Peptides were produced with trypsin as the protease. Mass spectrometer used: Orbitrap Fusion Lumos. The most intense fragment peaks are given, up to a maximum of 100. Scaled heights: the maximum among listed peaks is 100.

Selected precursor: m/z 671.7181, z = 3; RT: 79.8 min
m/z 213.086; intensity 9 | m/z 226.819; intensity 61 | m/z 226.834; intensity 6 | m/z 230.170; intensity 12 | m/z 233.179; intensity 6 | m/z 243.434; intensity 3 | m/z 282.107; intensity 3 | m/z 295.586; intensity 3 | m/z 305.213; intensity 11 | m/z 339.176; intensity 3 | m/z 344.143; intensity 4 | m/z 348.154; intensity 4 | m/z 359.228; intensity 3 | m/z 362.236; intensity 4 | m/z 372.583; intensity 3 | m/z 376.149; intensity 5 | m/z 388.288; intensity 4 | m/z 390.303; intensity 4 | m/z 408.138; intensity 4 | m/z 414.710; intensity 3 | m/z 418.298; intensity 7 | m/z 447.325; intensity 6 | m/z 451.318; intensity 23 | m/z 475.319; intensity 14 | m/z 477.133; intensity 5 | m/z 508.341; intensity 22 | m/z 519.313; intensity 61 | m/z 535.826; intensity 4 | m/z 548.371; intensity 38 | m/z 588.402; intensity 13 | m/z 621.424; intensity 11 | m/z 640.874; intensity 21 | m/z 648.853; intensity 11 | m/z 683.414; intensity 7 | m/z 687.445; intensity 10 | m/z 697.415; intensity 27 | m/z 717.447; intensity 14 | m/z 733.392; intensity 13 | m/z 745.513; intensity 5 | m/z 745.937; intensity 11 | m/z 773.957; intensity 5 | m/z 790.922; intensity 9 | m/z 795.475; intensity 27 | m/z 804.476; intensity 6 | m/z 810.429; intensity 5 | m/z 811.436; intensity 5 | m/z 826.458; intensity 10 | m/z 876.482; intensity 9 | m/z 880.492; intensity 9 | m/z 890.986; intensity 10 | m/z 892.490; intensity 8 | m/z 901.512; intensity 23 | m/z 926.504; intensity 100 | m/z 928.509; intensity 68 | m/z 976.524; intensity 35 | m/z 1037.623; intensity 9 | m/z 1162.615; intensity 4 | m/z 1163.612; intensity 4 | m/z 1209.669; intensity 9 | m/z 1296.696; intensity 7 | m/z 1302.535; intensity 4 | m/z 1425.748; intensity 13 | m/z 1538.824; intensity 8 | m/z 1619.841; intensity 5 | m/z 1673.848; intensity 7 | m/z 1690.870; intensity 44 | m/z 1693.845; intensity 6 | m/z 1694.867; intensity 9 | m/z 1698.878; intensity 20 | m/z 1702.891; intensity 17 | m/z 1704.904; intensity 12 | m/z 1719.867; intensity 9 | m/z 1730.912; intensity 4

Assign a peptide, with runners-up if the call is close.
1. [TMTpro]-GLLESGDWFRPK[TMTpro]: 0.99

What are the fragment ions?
{"451.32": "y1", "548.37": "y2", "1037.62": "y5", "519.31": "y5^2+", "1209.67": "y7", "1296.70": "y8", "648.85": "y8^2+", "1425.75": "y9", "1538.82": "y10", "826.46": "y11^2+", "362.24": "b1", "475.32": "b2", "588.40": "b3", "717.45": "b4", "804.48": "b5", "976.52": "b7", "733.39": "b10^2+", "687.45": "y3-NH3", "447.33": "a2", "305.21": "intact tag"}

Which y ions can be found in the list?
y1, y2, y5, y7, y8, y9, y10 and y11.

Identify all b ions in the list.
b1, b2, b3, b4, b5, b7 and b10.

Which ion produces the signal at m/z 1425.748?
The signal at m/z 1425.748 is annotated y9: the last 9 residues (ESGDWFRPK), charge 1+.